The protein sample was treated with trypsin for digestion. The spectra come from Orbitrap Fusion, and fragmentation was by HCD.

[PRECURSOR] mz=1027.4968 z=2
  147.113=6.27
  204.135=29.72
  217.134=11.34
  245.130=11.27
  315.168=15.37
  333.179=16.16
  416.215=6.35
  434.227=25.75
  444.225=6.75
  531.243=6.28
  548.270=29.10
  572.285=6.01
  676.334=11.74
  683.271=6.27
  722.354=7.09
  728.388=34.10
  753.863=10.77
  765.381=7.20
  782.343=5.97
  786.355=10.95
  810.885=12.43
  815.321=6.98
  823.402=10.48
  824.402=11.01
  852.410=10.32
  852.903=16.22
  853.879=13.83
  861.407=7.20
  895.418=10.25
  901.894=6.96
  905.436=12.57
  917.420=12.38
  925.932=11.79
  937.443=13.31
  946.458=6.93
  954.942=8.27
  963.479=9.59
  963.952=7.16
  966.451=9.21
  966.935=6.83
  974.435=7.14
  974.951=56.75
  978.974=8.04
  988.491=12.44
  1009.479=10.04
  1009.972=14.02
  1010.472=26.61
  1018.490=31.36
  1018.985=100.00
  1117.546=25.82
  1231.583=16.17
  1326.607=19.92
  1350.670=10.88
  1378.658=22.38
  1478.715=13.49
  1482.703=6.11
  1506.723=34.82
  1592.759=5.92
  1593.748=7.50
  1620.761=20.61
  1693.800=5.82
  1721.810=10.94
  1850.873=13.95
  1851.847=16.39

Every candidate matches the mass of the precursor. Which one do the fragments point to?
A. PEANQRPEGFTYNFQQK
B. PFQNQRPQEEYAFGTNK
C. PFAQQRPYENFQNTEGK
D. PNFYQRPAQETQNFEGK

Candidate C. The b and y ions that match come to 2 for A, 4 for B, 26 for C and 11 for D.

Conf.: firm
Peak annotations: 1018.985 precursor-NH3++ | 1506.723 b12 | 728.388 b6 | 1018.490 precursor-H2O++ | 204.135 y2 | 548.270 y5 | 1117.546 b9 | 434.227 y4 | 1378.658 b11 | 1620.761 b13 | 1326.607 y11 | 852.903 b14-NH3++ | 1231.583 b10 | 333.179 y3 | 315.168 y3-H2O | 1478.715 a12 | 937.443 y8 | 905.436 y15++ | 810.885 b13++ | 917.420 b15-NH3++ | 925.932 b15++ | 676.334 y6 | 217.134 a2 | 245.130 b2 | 824.402 y7 isotope | 1721.810 b14 | 1350.670 a11 | 753.863 b12++ | 823.402 y7 | 852.410 b14-H2O++ | 978.974 y16++ | 1593.748 y13-NH3 | 861.407 b14++ | 444.225 b4 | 416.215 y4-H2O | 531.243 y5-NH3 | 147.113 y1 | 1482.703 y12 | 572.285 b5 | 1592.759 y13-H2O